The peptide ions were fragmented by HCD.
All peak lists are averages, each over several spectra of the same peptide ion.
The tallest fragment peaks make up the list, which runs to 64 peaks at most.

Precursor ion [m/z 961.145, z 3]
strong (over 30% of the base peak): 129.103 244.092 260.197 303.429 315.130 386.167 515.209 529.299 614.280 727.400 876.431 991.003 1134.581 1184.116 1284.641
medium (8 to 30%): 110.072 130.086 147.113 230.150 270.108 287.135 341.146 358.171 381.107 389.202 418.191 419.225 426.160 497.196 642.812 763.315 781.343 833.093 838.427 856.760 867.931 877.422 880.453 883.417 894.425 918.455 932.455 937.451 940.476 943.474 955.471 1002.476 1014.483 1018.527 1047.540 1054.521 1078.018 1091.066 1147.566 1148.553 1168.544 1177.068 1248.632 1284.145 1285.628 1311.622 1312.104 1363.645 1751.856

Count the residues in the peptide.
28 residues in total.

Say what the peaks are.
Imm-H (110.07), y1-H2O (129.10), y1-NH3 (130.09), y1 (147.11), internal TK (230.15), b3 (244.09), y2 (260.20), internal PGD (270.11), a4 (287.14), b4 (315.13), a5 (358.17), b5 (386.17), internal SSIT (389.20), y8-H2O++ (419.23), b6-H2O (497.20), b6 (515.21), y5 (529.30), b7 (614.28), y7 (727.40), y8-NH3 (838.43), b18++ (867.93), y16++ (876.43), b10-H2O (883.42), y26+++ (918.46), b19++ (932.46), y17++ (940.48), p-NH3+++ (955.47), y18++ (991.00), b11 (1002.48), y9 (1018.53), y19++ (1047.54), b21++ (1078.02), y20++ (1091.07), y21++ (1134.58), y10 (1147.57), y10 M+1 (1148.55), b23-NH3++ (1168.54), b23++ (1177.07), y22++ (1184.12), y23++ (1248.63), y24++ (1284.15), b14 (1284.64), b14 M+1 (1285.63), b26++ (1311.62), b26++ M+1 (1312.10), y16 (1751.86)

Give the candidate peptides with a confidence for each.
AGDAAEVSSITKPGAEIHEYQPTPGDIK
Chance of being right: 99%